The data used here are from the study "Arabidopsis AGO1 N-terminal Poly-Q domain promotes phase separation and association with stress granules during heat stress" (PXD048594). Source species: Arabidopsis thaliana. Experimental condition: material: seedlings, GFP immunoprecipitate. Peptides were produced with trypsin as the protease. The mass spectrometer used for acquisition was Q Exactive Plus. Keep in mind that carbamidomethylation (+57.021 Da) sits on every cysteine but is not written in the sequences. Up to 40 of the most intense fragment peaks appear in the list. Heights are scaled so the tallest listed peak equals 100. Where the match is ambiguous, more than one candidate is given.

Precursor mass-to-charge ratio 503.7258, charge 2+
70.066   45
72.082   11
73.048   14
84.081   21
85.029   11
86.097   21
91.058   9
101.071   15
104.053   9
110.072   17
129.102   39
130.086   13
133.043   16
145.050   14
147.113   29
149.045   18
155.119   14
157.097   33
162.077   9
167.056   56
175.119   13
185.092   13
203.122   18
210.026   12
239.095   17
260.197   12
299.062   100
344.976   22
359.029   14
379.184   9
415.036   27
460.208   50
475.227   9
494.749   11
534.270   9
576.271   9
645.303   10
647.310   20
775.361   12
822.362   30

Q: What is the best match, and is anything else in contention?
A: {"SPCQNCLK": "very high"}

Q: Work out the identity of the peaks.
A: 70.066: imm(P), 84.081: imm(K-NH3), 86.097: imm(L/I), 101.071: imm(Q), 129.102: y1-H2O, 130.086: y1-NH3, 133.043: imm(C(cam)), 147.113: y1, 157.097: a2, 185.092: b2, 260.197: y2, 460.208: y7(2+), 534.270: y4, 645.303: y5-NH3, 822.362: y6

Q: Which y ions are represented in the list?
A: y1, y2, y4, y6 and y7.

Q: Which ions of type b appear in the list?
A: b2.